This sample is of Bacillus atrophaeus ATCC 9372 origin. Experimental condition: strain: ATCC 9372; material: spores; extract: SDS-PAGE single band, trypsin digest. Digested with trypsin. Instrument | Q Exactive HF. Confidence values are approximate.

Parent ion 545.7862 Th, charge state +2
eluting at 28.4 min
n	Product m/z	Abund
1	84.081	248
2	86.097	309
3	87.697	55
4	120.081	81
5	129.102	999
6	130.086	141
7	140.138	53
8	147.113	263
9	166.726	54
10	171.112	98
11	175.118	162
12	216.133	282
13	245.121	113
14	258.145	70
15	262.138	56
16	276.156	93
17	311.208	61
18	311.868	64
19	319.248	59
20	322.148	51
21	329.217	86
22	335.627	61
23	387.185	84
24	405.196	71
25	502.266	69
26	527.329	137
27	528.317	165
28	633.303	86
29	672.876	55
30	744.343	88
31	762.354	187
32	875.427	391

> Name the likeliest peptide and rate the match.
SKLELDEEK, 99%

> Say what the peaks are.
147.113 y1, 276.156 y2, 405.196 y3, 633.303 y5, 762.354 y6, 875.427 y7, 502.266 y8++, 216.133 b2, 329.217 b3, 129.102 y1-H2O, 130.086 y1-NH3, 258.145 y2-H2O, 387.185 y3-H2O, 744.343 y6-H2O, 311.208 b3-H2O, 84.081 imm K-NH3, 86.097 imm L/I

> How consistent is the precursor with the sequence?
The m/z should be 545.7850 in theory, so the error is +2.3 ppm.

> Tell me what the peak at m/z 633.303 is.
The ion observed at m/z 633.303 is y5. It represents the last 5 residues (LDEEK), charge 1+.

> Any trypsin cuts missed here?
Yes, 1; the enzyme did not cut after K2.